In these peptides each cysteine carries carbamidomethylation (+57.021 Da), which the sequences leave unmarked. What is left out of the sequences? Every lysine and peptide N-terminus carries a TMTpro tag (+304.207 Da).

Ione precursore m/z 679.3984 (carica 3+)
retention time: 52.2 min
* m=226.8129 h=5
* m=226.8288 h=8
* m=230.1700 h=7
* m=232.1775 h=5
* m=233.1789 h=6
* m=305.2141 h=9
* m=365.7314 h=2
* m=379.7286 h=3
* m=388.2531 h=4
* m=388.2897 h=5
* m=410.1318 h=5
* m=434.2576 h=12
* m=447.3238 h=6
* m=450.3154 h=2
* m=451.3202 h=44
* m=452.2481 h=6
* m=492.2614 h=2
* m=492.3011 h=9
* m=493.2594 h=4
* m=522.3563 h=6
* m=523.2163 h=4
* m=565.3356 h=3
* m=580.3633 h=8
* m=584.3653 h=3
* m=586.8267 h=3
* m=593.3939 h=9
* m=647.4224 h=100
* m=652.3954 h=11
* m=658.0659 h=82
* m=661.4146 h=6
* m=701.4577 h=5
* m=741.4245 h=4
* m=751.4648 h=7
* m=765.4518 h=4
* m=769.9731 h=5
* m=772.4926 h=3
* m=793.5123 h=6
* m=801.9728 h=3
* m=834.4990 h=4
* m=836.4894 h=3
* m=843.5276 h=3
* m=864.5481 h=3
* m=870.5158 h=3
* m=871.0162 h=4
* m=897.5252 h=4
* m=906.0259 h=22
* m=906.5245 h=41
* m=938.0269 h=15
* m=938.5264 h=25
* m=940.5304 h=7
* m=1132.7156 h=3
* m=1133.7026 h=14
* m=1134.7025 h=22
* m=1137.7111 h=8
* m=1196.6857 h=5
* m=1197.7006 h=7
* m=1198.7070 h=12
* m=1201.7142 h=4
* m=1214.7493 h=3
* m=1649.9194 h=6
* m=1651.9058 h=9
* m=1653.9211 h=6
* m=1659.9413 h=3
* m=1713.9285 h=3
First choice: EPARPM[Oxidation]VAIVGGSK
Estimated confidence: 0.90
Modifications: oxidation on M6 | Matched intensity: 29% | Bond coverage: 6 of 13 | Residues the ladder does not order: P2-R4, P5-A8, G11-S13
Peak assignments:
* m=226.8129 h=5 <?>
* m=226.8288 h=8 <?>
* m=230.1700 h=7 <?>
* m=232.1775 h=5 <?>
* m=233.1789 h=6 <?>
* m=305.2141 h=9 <whole tag>
* m=365.7314 h=2 <?>
* m=379.7286 h=3 <b4(2+)>
* m=388.2531 h=4 <?>
* m=388.2897 h=5 <?>
* m=410.1318 h=5 <?>
* m=434.2576 h=12 <b1>
* m=447.3238 h=6 <?>
* m=450.3154 h=2 <?>
* m=451.3202 h=44 <y1>
* m=452.2481 h=6 <?>
* m=492.2614 h=2 <?>
* m=492.3011 h=9 <?>
* m=493.2594 h=4 <b6-NH3(2+)>
* m=522.3563 h=6 <?>
* m=523.2163 h=4 <?>
* m=565.3356 h=3 <?>
* m=580.3633 h=8 <?>
* m=584.3653 h=3 <?>
* m=586.8267 h=3 <b8(2+)>
* m=593.3939 h=9 <?>
* m=647.4224 h=100 <?>
* m=652.3954 h=11 <y4>
* m=658.0659 h=82 <precursor-CH4SO(3+)>
* m=661.4146 h=6 <?>
* m=701.4577 h=5 <?>
* m=741.4245 h=4 <b4-NH3>
* m=751.4648 h=7 <y5>
* m=765.4518 h=4 <?>
* m=769.9731 h=5 <y13-CH4SO(2+)>
* m=772.4926 h=3 <?>
* m=793.5123 h=6 <?>
* m=801.9728 h=3 <y13(2+)>
* m=834.4990 h=4 <?>
* m=836.4894 h=3 <?>
* m=843.5276 h=3 <?>
* m=864.5481 h=3 <y6>
* m=870.5158 h=3 <?>
* m=871.0162 h=4 <?>
* m=897.5252 h=4 <?>
* m=906.0259 h=22 <?>
* m=906.5245 h=41 <?>
* m=938.0269 h=15 <?>
* m=938.5264 h=25 <?>
* m=940.5304 h=7 <?>
* m=1132.7156 h=3 <?>
* m=1133.7026 h=14 <?>
* m=1134.7025 h=22 <?>
* m=1137.7111 h=8 <?>
* m=1196.6857 h=5 <?>
* m=1197.7006 h=7 <?>
* m=1198.7070 h=12 <?>
* m=1201.7142 h=4 <?>
* m=1214.7493 h=3 <y10-CH4SO>
* m=1649.9194 h=6 <?>
* m=1651.9058 h=9 <?>
* m=1653.9211 h=6 <?>
* m=1659.9413 h=3 <?>
* m=1713.9285 h=3 <?>

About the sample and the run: Proteolysis was carried out with trypsin. Run on Orbitrap Fusion Lumos.